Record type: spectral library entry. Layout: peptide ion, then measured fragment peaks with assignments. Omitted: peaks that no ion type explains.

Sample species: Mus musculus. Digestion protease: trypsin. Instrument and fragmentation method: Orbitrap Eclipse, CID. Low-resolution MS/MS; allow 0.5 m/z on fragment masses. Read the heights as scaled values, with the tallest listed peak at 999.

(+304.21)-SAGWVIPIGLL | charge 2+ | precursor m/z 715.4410
302.32: 12 y3
512.43: 762 y5
593.42: 164 b9^2+
625.46: 53 y6
805.40: 65 b5
918.66: 999 b6
1128.67: 39 b8
1185.76: 15 b9
P(correct): 0.99

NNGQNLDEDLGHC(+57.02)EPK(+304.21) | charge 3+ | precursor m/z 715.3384
451.29: 530 y1
488.00: 376 y5^2+
548.42: 999 y2
654.65: 330 b12^2+
677.40: 376 y3
752.11: 284 y10^2+
799.07: 382 b14^2+
808.65: 266 y11^2+
837.40: 297 y4
866.12: 977 y12^2+
958.78: 583 y14^2+
P(correct): 0.99